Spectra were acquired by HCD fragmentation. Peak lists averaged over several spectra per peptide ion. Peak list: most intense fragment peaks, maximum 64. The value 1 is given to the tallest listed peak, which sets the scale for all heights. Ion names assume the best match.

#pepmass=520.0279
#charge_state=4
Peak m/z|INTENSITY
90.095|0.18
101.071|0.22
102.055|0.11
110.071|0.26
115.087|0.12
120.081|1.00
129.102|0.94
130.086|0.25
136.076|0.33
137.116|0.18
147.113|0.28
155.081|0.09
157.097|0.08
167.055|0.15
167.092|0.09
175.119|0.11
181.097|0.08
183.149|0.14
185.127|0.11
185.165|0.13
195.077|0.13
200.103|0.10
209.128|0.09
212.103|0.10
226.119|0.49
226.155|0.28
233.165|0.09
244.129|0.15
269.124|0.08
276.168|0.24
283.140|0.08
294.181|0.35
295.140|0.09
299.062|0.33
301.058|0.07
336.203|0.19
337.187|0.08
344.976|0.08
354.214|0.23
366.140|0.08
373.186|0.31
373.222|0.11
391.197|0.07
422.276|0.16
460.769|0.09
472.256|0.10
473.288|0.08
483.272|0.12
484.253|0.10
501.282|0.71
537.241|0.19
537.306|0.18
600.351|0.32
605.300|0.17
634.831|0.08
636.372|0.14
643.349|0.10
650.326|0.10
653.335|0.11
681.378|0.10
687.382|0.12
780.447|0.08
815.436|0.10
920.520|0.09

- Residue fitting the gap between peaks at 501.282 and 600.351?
  The gap comes to 99.069. The residue that fits is valine (V), residue mass 99.068.

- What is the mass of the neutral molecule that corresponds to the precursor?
  2076.082 Da, found by subtracting 1.00728 from the m/z and multiplying the difference by 4.

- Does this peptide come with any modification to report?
  Yes. What should be reported: carbamidomethylation on M10.

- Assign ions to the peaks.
  147.113 y1 +K, 294.181 y2 +F, 422.276 y3 +K, 537.306 y4 +D, 636.372 y5 +V, 920.520 y8 +GNI, 460.769 y8(2+), 226.155 b2 +KP, 354.214 b3 +Q, 501.282 b4 +F, 600.351 b5 +V, 687.382 b6 +S, 129.102 y1-H2O, 130.086 y1-NH3, 276.168 y2-H2O, 209.128 b2-NH3, 336.203 b3-H2O, 337.187 b3-NH3, 483.272 b4-H2O, 484.253 b4-NH3, 473.288 a4, 155.081 PG internal, 226.119 PQ internal, 244.129 DK internal, 283.140 PGQ internal, 373.186 PQF internal, 391.197 DKF internal, 472.256 PQFV internal, 101.071 Imm-Q, 120.081 Imm-F

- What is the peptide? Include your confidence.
  KPQFVSPGQM[Carbamidomethyl]GNIVDKFK
P(correct): 99%
Could also be: -

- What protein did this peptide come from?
  2-dehydro-3-deoxyphosphooctonate aldolase (kdsA, P0A715), residues 139 to 156.

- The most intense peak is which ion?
  For m/z 120.081, the assignment is Imm-F: the immonium ion of phenylalanine.